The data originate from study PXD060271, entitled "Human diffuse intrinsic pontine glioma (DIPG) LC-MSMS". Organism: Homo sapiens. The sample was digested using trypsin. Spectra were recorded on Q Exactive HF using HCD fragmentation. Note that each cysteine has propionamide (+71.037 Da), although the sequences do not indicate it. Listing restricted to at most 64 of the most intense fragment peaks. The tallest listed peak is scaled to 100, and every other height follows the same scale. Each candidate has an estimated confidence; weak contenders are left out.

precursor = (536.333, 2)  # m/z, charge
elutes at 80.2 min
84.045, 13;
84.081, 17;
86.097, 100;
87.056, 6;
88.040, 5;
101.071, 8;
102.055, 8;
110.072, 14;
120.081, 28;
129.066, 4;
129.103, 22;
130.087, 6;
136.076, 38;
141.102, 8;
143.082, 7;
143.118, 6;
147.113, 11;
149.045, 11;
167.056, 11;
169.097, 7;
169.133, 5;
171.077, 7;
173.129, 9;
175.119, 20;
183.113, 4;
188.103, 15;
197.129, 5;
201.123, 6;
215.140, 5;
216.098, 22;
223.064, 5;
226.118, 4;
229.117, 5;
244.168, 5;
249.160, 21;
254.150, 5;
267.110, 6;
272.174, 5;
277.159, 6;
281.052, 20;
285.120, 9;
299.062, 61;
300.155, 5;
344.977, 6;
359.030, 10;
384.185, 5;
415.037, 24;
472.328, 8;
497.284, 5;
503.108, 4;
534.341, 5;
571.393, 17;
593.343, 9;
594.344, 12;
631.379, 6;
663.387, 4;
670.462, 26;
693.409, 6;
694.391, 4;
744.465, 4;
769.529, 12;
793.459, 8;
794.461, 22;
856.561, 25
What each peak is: 175.119 y1+, 472.328 y4+, 571.393 y5+, 670.462 y6+, 769.529 y7+, 856.561 y8+, 216.098 b2+, 285.120 b3-H2O+, 384.185 b4-H2O+, 87.056 a1+, 188.103 a2+, 86.097 immonium L/I
Suggested sequence: NTSVVVALLR
ID confidence: almost certain, 99%
Modified residues: none
Chemical formula: C47H86N14O14
Monoisotopic mass: 1070.6448 Da
Explained intensity: 33%
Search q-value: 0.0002
Protein: Protein TANC1 (TANC1, Q9C0D5)
Position in protein: 1256-1265
Taxon: Homo sapiens